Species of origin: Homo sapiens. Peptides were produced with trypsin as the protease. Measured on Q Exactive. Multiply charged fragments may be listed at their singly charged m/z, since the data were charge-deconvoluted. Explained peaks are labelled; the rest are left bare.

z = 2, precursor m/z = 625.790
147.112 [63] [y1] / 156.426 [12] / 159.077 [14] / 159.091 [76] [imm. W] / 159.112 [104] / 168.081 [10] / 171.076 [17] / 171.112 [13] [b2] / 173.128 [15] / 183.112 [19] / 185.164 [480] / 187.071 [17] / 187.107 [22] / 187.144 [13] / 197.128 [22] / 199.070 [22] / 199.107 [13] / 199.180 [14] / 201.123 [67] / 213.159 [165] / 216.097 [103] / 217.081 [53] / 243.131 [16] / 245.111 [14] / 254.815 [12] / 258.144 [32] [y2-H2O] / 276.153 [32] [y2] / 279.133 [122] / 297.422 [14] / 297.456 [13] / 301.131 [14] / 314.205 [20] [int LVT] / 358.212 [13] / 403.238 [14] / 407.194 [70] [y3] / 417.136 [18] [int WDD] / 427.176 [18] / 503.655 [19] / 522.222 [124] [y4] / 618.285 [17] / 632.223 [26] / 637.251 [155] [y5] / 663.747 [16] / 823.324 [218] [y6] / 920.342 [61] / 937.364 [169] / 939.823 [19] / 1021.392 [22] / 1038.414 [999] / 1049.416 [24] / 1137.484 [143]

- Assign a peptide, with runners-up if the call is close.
  GLVTGWDDMEK (prob. 0.95)

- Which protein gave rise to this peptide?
  Actin-related protein T1 (ACTRT1, Q8TDG2), residues 77 to 87.